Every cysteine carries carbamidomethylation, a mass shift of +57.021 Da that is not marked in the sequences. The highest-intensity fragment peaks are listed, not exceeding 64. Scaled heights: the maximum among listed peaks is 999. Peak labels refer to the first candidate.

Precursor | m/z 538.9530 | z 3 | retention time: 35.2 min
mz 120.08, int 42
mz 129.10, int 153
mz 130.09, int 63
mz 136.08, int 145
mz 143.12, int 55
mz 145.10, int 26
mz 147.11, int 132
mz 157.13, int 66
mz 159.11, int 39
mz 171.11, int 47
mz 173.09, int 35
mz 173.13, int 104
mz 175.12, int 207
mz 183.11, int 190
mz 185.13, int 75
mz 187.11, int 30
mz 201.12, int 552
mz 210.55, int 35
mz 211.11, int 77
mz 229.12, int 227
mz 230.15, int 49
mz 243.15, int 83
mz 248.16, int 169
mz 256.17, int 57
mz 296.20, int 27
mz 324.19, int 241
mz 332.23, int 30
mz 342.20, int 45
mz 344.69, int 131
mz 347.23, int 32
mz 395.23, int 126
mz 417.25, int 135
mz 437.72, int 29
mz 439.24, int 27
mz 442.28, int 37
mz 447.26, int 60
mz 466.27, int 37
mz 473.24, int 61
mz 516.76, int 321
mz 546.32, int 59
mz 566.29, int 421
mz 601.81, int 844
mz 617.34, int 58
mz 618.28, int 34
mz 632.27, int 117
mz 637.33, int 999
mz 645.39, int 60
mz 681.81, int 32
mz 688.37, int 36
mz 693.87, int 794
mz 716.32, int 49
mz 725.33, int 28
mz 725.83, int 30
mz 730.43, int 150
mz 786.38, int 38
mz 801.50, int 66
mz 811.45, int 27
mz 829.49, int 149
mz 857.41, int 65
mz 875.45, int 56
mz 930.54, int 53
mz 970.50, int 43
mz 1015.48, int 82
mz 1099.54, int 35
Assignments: 143.12 (internal AV-CO), 157.13 (internal LA-CO), 159.11 (internal VS-CO), 171.11 (internal AV), 175.12 (y1), 185.13 (internal LA), 187.11 (internal VS), 201.12 (a2), 211.11 (b2-H2O), 229.12 (b2), 256.17 (internal LAA), 324.19 (b3-H2O), 342.20 (b3), 344.69 (y5++), 395.23 (b4-H2O), 417.25 (y3), 437.72 (y7++), 466.27 (b5-H2O), 473.24 (y8++), 516.76 (y9++), 566.29 (y10++), 601.81 (y11++), 637.33 (y12++), 688.37 (y5), 693.87 (y13++), 786.38 (y6-NH3), 857.41 (y7-NH3), 1015.48 (y9-NH3)
Best hit: EVLAAVSAADRDIER [99%]
Modified residues: none | Calculated mass: 1613.8373 Da | Matched intensity: 70% | Cleavages seen: 10 of 14 | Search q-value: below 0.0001 | Protein: HTH-type transcriptional regulator MetR (H16_B1580, Q0K0V7) | Protein positions: 71-85 | Organism: Cupriavidus necator | Measured neutral mass: 1613.837 Da | Stretches of unproven order: E1-V2, A9-D10, R11-D12, I13-E14
Likely interfering peptide: RAFELLVTK (2+), giving 147.11 (y1), 248.16 (y2), 347.23 (y3), 617.34 (b5), 730.43 (b6), 829.49 (b7), 930.54 (b8)

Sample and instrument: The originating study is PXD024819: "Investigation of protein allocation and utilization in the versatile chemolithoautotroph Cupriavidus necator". Derived from Cupriavidus necator H16. Conditions of this sample: strain: H16 (DSM 428); genome: GCA_000009285.2; material: whole cells; setting: chemostat steady state; medium: minimal medium, ammonium limitation (fructose carbon source); dilution rate: 0.20 per hour. The sample was digested using trypsin. Recorded with HCD fragmentation (instrument: Q Exactive HF).